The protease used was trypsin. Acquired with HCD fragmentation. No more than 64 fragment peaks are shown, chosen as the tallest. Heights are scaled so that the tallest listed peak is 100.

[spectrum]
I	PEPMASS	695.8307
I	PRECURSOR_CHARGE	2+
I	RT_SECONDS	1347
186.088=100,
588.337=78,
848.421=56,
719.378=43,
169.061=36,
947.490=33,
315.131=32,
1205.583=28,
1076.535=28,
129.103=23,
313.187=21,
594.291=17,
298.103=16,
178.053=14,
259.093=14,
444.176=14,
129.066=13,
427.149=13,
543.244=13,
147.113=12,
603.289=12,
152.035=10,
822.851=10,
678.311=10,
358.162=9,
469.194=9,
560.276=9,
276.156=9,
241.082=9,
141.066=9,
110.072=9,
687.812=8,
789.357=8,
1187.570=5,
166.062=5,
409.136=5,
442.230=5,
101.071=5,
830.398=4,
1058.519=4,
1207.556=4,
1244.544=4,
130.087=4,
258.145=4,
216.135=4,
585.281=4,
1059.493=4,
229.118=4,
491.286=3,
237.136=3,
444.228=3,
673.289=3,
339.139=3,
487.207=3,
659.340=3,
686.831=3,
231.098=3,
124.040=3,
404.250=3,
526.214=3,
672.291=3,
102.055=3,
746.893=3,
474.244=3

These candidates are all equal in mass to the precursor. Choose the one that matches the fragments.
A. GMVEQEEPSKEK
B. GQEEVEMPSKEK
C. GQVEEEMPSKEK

GQEEVEMPSKEK, candidate B. Number of matched b and y ions: 6 for A, 18 for B and 13 for C.

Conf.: very strong, 99%
Interpreted peaks: 101.07 imm(Q) | 102.06 imm(E) | 129.10 y1-H2O+ | 130.09 y1-NH3+ | 147.11 y1+ | 169.06 b2-NH3+ | 186.09 b2+ | 216.14 int(SK) | 229.12 int(EV) | 231.10 int(EE-CO) | 241.08 int(EE-H2O) | 258.15 y2-H2O+ | 259.09 int(EE) | 276.16 y2+ | 298.10 b3-NH3+ | 313.19 int(PSK) | 315.13 b3+ | 358.16 int(EEV) | 404.25 y3+ | 427.15 b4-NH3+ | 442.23 int(PSKE) | 444.18 b4+ | 444.23 int(MPSK) | 474.24 y8++ | 487.21 int(EEVE) | 491.29 y4+ | 526.21 b5-NH3+ | 543.24 b5+ | 588.34 y5+ | 594.29 y10-H2O++ | 603.29 y10++ | 672.29 b6+ | 686.83 precursor-H2O++ | 719.38 y6+ | 848.42 y7+ | 947.49 y8+ | 1058.52 y9-H2O+ | 1076.54 y9+ | 1187.57 y10-H2O+ | 1205.58 y10+ | 1244.54 b11+